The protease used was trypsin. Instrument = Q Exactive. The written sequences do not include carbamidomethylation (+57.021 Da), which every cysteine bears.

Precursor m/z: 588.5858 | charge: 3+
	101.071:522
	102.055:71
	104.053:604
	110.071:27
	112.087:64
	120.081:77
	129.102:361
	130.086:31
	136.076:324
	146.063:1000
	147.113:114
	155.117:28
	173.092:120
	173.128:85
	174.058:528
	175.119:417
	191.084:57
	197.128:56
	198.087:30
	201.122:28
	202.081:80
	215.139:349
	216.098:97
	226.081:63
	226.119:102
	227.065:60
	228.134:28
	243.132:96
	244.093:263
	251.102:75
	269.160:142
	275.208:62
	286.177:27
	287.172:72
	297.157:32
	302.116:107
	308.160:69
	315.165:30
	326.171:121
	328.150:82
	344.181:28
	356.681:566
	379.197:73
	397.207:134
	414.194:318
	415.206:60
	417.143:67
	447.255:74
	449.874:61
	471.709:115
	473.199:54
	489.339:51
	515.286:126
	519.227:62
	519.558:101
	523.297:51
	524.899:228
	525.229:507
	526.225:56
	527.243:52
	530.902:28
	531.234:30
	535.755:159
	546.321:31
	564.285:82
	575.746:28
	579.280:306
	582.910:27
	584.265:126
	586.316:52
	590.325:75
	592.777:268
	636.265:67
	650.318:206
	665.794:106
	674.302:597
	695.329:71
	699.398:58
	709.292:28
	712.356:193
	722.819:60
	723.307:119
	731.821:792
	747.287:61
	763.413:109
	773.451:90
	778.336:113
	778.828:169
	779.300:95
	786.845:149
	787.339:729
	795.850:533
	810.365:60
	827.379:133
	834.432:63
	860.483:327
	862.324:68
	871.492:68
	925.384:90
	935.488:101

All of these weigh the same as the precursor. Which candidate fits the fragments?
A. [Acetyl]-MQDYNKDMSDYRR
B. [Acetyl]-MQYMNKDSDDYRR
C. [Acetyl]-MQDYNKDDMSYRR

C
The counts of b and y ions that match are 12 for A, 5 for B and 14 for C.

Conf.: 99%
Ions assigned:
101.07,Imm-Q
104.05,Imm-M
112.09,Imm-R-NH3
136.08,Imm-Y
146.06,a1
174.06,b1
175.12,y1
216.10,internal QD-CO
244.09,internal QD
251.10,internal SY
302.12,b2
356.68,y5 2+
414.19,y6 2+
417.14,b3
449.87,y10 3+
471.71,y7 2+
473.20,internal NKDD
527.24,y8-NH3 2+
530.90,y12 3+
531.23,y12 3+ iso1
535.76,y8 2+
564.29,y4-NH3
582.91,precursor-NH3 3+
584.27,y9-NH3 2+
592.78,y9 2+
665.79,y10-NH3 2+
674.30,y10 2+
695.33,y5-NH3
712.36,y5
722.82,y11-H2O 2+
723.31,y11-NH3 2+
731.82,y11 2+
786.85,y12-H2O 2+
787.34,y12-NH3 2+
795.85,y12 2+
827.38,y6
925.38,y7-NH3